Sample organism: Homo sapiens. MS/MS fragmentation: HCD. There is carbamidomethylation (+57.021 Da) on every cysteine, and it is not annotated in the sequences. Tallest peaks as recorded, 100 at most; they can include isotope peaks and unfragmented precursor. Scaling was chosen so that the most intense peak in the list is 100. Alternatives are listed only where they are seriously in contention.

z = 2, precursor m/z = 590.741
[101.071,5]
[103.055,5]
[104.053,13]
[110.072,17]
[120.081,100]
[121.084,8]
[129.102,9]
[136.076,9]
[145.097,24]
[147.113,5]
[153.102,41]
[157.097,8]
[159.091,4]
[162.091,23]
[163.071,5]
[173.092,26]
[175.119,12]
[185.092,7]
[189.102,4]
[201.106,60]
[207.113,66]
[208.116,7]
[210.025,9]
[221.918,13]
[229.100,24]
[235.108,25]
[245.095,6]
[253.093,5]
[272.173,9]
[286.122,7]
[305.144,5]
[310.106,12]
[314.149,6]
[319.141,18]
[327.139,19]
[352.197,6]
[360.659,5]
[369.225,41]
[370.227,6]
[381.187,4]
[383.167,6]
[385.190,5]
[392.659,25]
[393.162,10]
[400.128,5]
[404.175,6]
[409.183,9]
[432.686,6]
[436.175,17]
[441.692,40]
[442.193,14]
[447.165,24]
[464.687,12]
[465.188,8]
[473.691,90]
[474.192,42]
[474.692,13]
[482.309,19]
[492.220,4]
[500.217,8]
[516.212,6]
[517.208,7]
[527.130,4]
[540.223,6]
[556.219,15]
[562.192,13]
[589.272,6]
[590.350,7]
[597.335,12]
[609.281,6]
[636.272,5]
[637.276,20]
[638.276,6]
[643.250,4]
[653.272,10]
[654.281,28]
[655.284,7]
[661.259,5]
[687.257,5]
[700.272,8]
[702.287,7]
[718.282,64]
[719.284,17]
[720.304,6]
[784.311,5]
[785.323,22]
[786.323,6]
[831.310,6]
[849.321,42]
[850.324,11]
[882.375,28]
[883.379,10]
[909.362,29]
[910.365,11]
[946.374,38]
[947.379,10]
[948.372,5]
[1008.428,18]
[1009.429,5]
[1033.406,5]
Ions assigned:
m/z 120.08: F immonium
m/z 473.69: y9²⁺
m/z 207.11: a2
m/z 718.28: y7
m/z 201.11: internal-PM-CO
m/z 849.32: y8
m/z 474.19: y9²⁺+i
m/z 441.69: y9-CH4SO²⁺
m/z 946.37: y9
m/z 654.28: y7-CH4SO
m/z 882.38: y9-CH4SO
m/z 235.11: b2
m/z 229.10: internal-PM
m/z 447.17: y4
m/z 785.32: y8-CH4SO
m/z 637.28: internal-PMGVDH
m/z 719.28: y7+i
m/z 110.07: H immonium
m/z 442.19: y9-CH4SO²⁺+i
m/z 474.69: y9²⁺+2i
m/z 104.05: M immonium
m/z 562.19: y5
m/z 464.69: y9-H2O²⁺
m/z 310.11: y3
m/z 850.32: y8+i
m/z 883.38: y9-CH4SO+i
m/z 947.38: y9+i
m/z 129.10: internal-GV-CO
m/z 409.18: internal-GVDH
m/z 500.22: internal-PMGVD
m/z 700.27: y7-H2O
m/z 157.10: internal-GV
m/z 121.08: F immonium+i
m/z 465.19: y9-H2O²⁺+i
m/z 517.21: y10²⁺
m/z 185.09: internal-SP
m/z 286.12: internal-PMG
m/z 655.28: y7-CH4SO+i
m/z 208.12: a2+i
m/z 786.32: y8-CH4SO+i
m/z 383.17: y4-CH4SO
m/z 314.15: b3-H2O
m/z 831.31: y8-H2O
m/z 638.28: internal-PMGVDH+i
m/z 661.26: y6
m/z 385.19: internal-PMGV
m/z 1033.41: y10
m/z 163.07: y2
m/z 253.09: internal-DH
m/z 400.13: internal-DHM(ox)
m/z 643.25: y6-H2O
Proposed sequence: FSPMGVDHM(ox)SG 0.99
Chemical formula: C49H73N13O17S2
Calculated monoisotopic mass: 1179.4689 Da
Intensity explained: 65%
Residues whose order the peaks leave open: S10-G11